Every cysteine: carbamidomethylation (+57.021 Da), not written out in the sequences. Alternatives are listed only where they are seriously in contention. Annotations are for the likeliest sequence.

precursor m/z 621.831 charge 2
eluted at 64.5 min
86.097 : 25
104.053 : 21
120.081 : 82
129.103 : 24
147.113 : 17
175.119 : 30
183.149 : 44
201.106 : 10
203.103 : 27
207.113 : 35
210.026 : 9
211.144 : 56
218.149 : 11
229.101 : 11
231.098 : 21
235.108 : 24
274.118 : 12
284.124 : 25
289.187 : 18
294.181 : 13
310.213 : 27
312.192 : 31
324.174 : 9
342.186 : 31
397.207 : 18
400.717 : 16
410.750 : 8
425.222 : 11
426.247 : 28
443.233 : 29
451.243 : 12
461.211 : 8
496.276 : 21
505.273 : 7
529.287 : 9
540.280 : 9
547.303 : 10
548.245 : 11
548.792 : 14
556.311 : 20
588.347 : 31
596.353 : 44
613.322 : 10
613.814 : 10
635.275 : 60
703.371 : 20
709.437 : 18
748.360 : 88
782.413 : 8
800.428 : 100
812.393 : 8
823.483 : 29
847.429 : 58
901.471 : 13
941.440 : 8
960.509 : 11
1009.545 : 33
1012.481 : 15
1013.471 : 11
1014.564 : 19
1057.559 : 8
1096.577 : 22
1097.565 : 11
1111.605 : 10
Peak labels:
175.119 y1
703.371 y6
800.428 y7
400.717 y7++
901.471 y8
451.243 y8++
211.144 b2
342.186 b3
443.233 b4
782.413 b7
324.174 b3-H2O
425.222 b4-H2O
183.149 a2
613.322 precursor-NH3++
86.097 imm(L/I)
104.053 imm(M)
ID: LPMTPELQASR
Certainty: very strong
Lower-ranked matches: none found
Modified residues: none
Protein match: Cation transporter (CAZ10_32660, A0A241XH58)
Residues: 238-248
Precursor neutral mass: 1241.647 Da
Order taken from the database: L1-P2, E6-L7, Q8-S10

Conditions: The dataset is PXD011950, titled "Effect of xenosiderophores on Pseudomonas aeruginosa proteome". In terms of species, the sample is from Pseudomonas aeruginosa PAO1. Cells lysed by sonication; protein precipitated with ammonium acetate in methanol, reduced, alkylated and digested with trypsin; nanoLC-MS/MS on an EASY-nLC 1000 with a Q Exactive Plus, label-free shotgun proteomics. Recorded for this sample: strain: PAO1; material: cell lysate; medium: iron-starvation medium. The digest was prepared with trypsin.